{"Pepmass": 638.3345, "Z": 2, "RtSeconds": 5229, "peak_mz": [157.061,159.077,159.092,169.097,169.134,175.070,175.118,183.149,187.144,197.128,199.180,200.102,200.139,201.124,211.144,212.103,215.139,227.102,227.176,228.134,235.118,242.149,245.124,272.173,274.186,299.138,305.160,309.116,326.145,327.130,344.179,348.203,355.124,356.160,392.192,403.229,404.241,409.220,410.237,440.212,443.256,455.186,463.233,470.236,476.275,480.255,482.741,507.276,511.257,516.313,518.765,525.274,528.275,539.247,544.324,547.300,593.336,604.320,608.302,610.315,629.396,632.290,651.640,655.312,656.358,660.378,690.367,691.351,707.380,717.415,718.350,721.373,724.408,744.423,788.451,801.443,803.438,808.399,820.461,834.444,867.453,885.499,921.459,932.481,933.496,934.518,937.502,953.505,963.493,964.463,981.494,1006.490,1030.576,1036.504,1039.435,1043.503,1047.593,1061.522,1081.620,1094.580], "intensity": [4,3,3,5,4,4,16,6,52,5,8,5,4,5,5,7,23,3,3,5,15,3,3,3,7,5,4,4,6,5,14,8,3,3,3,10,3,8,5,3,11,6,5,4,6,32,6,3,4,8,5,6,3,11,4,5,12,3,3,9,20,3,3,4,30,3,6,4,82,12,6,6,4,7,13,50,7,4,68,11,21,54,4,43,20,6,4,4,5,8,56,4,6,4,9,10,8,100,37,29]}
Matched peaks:
175.118  y1
274.186  y2
403.229  y3
516.313  y4
629.396  y5
744.423  y6
801.443  y7
932.481  y8
1061.522  y9
215.139  b2
344.179  b3
197.128  b2-H2O
187.144  a2
Sequence: TLEMGDLIEVR (99%)
Modified residues: none
Mass error: +0.3 ppm
Backbone bonds with an ion: 9 of 10
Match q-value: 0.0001
Stretches of unproven order: T1-L2
Probably mixed in: KPLSTEPNNLLNIASFR [z=3] - y3 409.220, y4 480.255, y5 593.336, b6 656.358, y6 707.380, y7 820.461, b8 867.453, b9 981.494, y9 1047.593, b10 1094.580

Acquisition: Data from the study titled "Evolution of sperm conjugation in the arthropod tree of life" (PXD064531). Sample conditions: organism: Cuerna striata; material: spermatostyles (pooled from several males); extract: SDS-PAGE gel slice, in-gel tryptic digest; fraction: gel slice 3. Proteins were subjected to digestion with trypsin. The instrument was Orbitrap Fusion Lumos.